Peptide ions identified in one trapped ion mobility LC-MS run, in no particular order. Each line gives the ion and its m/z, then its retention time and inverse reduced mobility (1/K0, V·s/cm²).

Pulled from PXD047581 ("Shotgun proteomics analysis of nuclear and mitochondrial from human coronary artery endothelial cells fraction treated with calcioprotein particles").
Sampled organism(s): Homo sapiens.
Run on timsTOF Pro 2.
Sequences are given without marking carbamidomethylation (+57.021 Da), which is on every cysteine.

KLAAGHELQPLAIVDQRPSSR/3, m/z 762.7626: 24.0 min, 1/K0 1.023
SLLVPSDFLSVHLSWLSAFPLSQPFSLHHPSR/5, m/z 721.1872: 52.4 min, 1/K0 0.964
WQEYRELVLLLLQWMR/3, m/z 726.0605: 54.4 min, 1/K0 0.958
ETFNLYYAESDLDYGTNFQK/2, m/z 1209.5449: 43.2 min, 1/K0 1.272
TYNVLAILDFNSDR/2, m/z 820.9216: 49.8 min, 1/K0 1.080
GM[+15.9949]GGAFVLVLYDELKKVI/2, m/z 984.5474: 53.1 min, 1/K0 1.263
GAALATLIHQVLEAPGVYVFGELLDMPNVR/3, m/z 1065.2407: 54.5 min, 1/K0 1.283
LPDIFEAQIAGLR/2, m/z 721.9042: 45.5 min, 1/K0 0.998
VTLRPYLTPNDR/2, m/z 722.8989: 21.4 min, 1/K0 1.002
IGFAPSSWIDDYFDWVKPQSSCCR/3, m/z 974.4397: 51.3 min, 1/K0 1.016
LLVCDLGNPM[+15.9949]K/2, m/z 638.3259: 25.4 min, 1/K0 0.924
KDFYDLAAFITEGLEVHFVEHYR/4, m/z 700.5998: 51.7 min, 1/K0 0.920
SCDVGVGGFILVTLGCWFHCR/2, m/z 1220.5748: 53.3 min, 1/K0 1.454
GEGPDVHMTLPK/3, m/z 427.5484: 20.4 min, 1/K0 0.723
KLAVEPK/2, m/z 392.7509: 8.1 min, 1/K0 0.761
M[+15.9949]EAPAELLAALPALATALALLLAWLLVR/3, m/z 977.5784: 55.3 min, 1/K0 1.092
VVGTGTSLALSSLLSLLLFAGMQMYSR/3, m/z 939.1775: 54.6 min, 1/K0 1.164
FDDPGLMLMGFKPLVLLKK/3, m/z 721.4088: 49.8 min, 1/K0 0.961
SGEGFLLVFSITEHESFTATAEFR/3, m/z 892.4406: 51.4 min, 1/K0 1.116
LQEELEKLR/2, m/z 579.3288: 16.1 min, 1/K0 0.918
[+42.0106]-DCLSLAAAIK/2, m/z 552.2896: 26.5 min, 1/K0 0.879
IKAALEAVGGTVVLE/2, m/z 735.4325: 37.6 min, 1/K0 0.993
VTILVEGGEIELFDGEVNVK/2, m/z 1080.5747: 48.5 min, 1/K0 1.207
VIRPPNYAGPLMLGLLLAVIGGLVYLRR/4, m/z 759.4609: 54.6 min, 1/K0 1.110
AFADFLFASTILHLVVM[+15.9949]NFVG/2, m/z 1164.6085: 54.7 min, 1/K0 1.381
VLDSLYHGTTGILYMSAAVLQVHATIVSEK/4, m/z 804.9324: 50.8 min, 1/K0 1.050
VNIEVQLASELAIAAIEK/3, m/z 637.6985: 51.5 min, 1/K0 0.908
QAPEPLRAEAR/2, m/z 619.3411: 9.9 min, 1/K0 0.918
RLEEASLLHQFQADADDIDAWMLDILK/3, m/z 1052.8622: 53.6 min, 1/K0 1.098
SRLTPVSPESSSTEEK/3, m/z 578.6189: 11.6 min, 1/K0 0.787
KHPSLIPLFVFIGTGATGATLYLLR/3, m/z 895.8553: 52.7 min, 1/K0 1.152
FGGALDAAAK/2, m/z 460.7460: 15.0 min, 1/K0 0.770
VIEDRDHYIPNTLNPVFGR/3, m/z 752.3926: 32.5 min, 1/K0 0.898
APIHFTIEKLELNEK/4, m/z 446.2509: 31.1 min, 1/K0 0.788
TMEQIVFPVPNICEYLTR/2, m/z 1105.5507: 51.3 min, 1/K0 1.237
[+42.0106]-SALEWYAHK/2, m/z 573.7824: 29.7 min, 1/K0 0.868
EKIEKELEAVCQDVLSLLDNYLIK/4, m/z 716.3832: 54.2 min, 1/K0 0.836
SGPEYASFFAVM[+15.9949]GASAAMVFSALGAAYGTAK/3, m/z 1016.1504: 53.5 min, 1/K0 1.274